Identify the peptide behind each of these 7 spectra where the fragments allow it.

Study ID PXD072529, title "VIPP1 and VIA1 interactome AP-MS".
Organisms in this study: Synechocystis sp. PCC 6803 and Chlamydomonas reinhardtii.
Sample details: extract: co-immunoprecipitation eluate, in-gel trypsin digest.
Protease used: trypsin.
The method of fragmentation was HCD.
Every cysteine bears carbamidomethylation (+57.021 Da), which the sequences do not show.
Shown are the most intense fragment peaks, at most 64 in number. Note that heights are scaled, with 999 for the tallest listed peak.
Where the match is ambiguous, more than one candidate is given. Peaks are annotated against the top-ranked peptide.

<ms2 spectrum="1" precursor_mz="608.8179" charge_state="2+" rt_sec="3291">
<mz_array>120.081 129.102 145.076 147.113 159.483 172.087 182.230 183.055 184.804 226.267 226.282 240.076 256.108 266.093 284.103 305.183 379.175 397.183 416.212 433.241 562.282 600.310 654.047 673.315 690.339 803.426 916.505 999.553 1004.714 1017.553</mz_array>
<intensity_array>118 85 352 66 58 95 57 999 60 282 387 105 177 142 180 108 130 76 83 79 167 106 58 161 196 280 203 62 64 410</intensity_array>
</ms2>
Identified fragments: no assignments
Best match: unidentified

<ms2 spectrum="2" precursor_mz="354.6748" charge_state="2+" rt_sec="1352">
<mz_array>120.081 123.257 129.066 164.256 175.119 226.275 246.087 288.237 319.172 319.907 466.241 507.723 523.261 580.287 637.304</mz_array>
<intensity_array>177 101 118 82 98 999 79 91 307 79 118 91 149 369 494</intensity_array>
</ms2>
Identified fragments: b2 = 129.066, y1 = 175.119, y5 = 580.287, y6 = 637.304
Best match: AGQGYGR
Confidence: 45%
Close rivals: something unlisted (55%)

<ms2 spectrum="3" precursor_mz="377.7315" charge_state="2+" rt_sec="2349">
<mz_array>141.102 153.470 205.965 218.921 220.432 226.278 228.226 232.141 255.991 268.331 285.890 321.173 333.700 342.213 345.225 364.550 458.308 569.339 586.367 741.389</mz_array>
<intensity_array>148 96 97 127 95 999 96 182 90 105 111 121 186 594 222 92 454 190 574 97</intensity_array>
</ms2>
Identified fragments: a2 = 141.102, y2 = 232.141, y6-NH3²⁺ = 333.700, y6²⁺ = 342.213, y3 = 345.225, y4 = 458.308, y5-NH3 = 569.339, y5 = 586.367
Best match: APQLLGR
Confidence: 98%
Close rivals: -

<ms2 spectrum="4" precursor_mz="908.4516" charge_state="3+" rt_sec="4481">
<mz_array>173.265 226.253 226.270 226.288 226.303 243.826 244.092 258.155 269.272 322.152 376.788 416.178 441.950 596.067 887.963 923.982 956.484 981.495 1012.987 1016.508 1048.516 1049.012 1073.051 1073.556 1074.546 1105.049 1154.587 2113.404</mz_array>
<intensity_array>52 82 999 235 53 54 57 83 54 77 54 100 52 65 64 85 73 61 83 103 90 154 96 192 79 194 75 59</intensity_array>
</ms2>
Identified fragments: y2-CH4SO = 258.155, y2 = 322.152, b4 = 416.178, b10 = 956.484, y20²⁺ = 1012.987, y21-CH4SO²⁺ = 1016.508, y21²⁺ = 1048.516, y21²⁺+i = 1049.012, y22-CH4SO²⁺ = 1073.051, y22-CH4SO²⁺+i = 1073.556, y22²⁺ = 1105.049, y23²⁺ = 1154.587
Best match: TADQVLADAADRPGGPGATAQPILDM[Oxidation]R
Confidence: 60%
Close rivals: something unlisted (40%)

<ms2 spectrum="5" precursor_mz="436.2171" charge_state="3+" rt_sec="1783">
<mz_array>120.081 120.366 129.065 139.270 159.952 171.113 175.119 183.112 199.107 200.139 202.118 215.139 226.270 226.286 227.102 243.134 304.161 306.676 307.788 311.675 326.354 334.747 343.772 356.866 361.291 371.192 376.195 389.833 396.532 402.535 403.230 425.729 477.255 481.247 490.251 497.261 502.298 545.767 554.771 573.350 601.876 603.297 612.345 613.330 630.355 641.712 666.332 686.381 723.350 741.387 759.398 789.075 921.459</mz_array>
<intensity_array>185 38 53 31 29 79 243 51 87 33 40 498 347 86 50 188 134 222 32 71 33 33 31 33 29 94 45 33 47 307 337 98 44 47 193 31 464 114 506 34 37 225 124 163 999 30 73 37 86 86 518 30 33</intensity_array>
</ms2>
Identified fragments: a2 = 171.113, y1 = 175.119, b2 = 199.107, y4²⁺ = 311.675, y5²⁺ = 376.195, y9³⁺ = 402.535, y6²⁺ = 425.729, y3-NH3 = 477.255, y7-H2O²⁺ = 481.247, y7²⁺ = 490.251, y8-H2O²⁺ = 545.767, y8²⁺ = 554.771, y9²⁺ = 603.297
Best match: TPEEVEQYRR
Confidence: 99%
Close rivals: -

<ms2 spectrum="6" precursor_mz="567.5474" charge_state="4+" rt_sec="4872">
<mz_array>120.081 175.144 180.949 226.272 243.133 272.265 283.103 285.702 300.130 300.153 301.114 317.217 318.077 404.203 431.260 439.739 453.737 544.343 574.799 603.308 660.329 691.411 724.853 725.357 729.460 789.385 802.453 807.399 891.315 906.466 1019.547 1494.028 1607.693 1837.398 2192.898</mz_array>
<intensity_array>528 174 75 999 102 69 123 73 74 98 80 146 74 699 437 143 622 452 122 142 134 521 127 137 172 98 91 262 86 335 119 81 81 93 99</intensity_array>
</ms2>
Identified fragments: no assignments
Best match: no confident match

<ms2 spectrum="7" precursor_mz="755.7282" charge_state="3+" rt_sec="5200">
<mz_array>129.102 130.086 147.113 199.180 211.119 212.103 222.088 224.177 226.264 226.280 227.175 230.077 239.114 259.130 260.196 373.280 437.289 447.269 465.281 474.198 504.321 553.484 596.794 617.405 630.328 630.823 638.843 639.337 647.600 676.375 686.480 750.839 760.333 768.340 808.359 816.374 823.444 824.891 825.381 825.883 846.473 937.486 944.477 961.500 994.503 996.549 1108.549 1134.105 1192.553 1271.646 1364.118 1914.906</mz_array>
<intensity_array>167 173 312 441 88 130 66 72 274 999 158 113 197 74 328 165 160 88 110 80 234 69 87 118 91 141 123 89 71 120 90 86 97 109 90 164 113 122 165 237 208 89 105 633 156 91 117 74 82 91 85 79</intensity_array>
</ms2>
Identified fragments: no assignments
Best match: no confident match